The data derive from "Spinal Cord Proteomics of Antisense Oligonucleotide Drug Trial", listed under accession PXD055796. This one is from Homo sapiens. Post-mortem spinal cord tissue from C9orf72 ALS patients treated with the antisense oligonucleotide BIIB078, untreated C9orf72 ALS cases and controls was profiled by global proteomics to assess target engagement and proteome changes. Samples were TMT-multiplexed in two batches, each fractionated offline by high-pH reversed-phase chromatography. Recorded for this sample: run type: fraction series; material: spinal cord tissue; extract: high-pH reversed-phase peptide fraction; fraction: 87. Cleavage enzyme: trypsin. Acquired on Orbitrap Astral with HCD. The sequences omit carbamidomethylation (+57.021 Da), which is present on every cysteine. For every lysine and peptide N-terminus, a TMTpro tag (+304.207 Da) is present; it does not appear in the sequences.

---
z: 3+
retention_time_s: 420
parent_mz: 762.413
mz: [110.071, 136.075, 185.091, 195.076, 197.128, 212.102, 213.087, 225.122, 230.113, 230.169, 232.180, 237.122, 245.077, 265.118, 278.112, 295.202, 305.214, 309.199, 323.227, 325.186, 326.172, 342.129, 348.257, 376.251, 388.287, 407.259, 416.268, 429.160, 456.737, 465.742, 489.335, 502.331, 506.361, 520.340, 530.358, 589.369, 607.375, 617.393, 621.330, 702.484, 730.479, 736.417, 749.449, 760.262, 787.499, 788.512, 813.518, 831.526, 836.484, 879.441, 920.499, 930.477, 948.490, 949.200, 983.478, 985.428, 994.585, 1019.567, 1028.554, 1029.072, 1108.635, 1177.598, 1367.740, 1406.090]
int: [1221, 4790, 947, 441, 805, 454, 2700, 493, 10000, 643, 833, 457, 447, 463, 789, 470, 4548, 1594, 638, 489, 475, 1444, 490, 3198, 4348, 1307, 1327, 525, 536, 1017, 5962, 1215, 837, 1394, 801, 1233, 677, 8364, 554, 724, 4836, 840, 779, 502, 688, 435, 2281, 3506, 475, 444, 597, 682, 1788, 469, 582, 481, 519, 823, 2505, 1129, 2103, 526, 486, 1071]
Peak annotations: 230.113 (y2), 749.449 (y4), 836.484 (y5), 1177.598 (y8), 376.251 (b1), 489.335 (b2), 617.393 (b3), 730.479 (b4), 831.526 (b5), 994.585 (b6), 1108.635 (b7), 1028.554 (b13++), 212.102 (y2-H2O), 213.087 (y2-NH3), 948.490 (y6-NH3), 813.518 (b5-H2O), 1019.567 (b13-H2O++), 348.257 (a1), 702.484 (a4), 237.122 (internal TY-CO), 245.077 (internal DE), 265.118 (internal TY), 278.112 (internal YN), 342.129 (internal PDE), 429.160 (internal PDES), 502.331 (internal SK-H2O), 520.340 (internal SK), 530.358 (internal KP), 607.375 (internal SSK), 736.417 (internal ESSK), 136.075 (imm. Y), 305.214 (intact tag)
Matches:
1. AIQLTYNPDESSKPN (prob. 99%)
Mods: only the fixed ones; Calculated monoisotopic mass: 2284.2196 Da; Bonds covered: 10 of 14; Protein match: Fibrinogen gamma chain (FGG, P02679); Residues: 89-103; Species: Homo sapiens